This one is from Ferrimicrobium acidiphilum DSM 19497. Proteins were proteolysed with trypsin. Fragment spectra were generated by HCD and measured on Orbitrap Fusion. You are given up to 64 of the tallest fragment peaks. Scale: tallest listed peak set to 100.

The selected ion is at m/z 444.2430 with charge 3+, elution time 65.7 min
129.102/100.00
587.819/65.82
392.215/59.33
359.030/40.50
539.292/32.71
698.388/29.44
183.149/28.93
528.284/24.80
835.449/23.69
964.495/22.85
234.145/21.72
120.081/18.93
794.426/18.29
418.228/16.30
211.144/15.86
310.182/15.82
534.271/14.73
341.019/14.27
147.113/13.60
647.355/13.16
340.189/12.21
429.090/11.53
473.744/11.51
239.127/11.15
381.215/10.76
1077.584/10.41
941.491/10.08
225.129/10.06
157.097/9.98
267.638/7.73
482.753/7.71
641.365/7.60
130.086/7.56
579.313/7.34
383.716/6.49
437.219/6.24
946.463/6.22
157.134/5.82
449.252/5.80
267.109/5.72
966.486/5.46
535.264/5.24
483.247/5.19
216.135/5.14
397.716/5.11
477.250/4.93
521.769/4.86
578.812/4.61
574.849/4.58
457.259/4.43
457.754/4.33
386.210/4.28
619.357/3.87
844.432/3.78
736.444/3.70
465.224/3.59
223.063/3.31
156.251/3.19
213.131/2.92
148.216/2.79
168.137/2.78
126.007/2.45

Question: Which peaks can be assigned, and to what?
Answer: {"a2+": 129.10, "y10++": 587.82, "y10+++": 392.22, "y9++": 539.29, "y6+": 698.39, "int(PL-CO)": 183.15, "y4+": 528.28, "y7+": 835.45, "y8+": 964.50, "y2+": 234.15, "F immonium": 120.08, "y7++": 418.23, "int(PL)": 211.14, "int(PLEHG)": 534.27, "y1+": 147.11, "int(PLEHGL)": 647.36, "int(PLE)": 340.19, "y8-H2O++": 473.74, "y3+": 381.22, "y9+": 1077.58, "b2+": 157.10, "y8++": 482.75, "y5+": 641.37, "y1-NH3+": 130.09, "int(LEHG)": 437.22, "int(EH)": 267.11, "y2-H2O+": 216.14, "int(PLEH)": 477.25, "y10-H2O++": 578.81}

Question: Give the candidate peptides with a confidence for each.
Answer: GVPLEHGLFFSK, probability 0.99